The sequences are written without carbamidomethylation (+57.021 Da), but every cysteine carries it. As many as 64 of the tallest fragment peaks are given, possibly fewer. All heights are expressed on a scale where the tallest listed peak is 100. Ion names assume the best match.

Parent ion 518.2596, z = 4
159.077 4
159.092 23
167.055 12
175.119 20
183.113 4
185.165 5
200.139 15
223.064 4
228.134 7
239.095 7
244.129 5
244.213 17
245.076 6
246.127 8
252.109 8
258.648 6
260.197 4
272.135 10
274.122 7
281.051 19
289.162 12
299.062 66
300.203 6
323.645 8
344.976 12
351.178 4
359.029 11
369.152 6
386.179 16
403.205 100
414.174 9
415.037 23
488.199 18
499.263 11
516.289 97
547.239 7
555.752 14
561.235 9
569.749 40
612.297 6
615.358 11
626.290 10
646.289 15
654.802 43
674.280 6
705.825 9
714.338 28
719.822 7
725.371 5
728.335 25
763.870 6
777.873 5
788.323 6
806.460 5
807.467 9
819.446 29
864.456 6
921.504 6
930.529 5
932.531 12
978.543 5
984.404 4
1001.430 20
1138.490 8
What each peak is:
m/z 403.205: y3+
m/z 516.289: y4+
m/z 654.802: b11++
m/z 569.749: b9++
m/z 819.446: y7+
m/z 728.335: b12++
m/z 159.092: imm. W
m/z 175.119: y1+
m/z 1001.430: b8+
m/z 488.199: b4+
m/z 386.179: y3-NH3+
m/z 200.139: int(LN-CO)
m/z 646.289: b11-NH3++
m/z 289.162: y2+
m/z 932.531: y8+
m/z 615.358: y5+
m/z 499.263: y4-NH3+
m/z 272.135: y2-NH3+
m/z 626.290: b10++
m/z 561.235: b9-NH3++
m/z 252.109: int(NH)
m/z 1138.490: b9+
m/z 719.822: b12-NH3++
m/z 228.134: int(LN)
m/z 258.648: y4++
m/z 674.280: b5+
m/z 788.323: b6+
m/z 245.076: int(DE)
m/z 777.873: b13++
m/z 244.129: b2+
m/z 351.178: int(VNH)
m/z 984.404: b8-NH3+
Sequence: KDEDWNVNHIGFVLNNR
P(correct): 99%
Mods: none; Precursor mass error: +0.7 ppm; Matched intensity: 64%; Bond coverage: 13 of 16; Neutral mass: 2069.009 Da

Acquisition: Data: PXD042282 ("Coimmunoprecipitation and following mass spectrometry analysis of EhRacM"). Organism: Entamoeba histolytica HM-1:IMSS. Experimental condition: strain: HM-1:IMSS; material: trophozoites; genotype: HA-EhRacM overexpression; treatment: DSP crosslinking; medium: BIS medium; extract: anti-HA co-immunoprecipitation eluate. The proteins had been digested by trypsin. Acquisition was done on Orbitrap Fusion Lumos.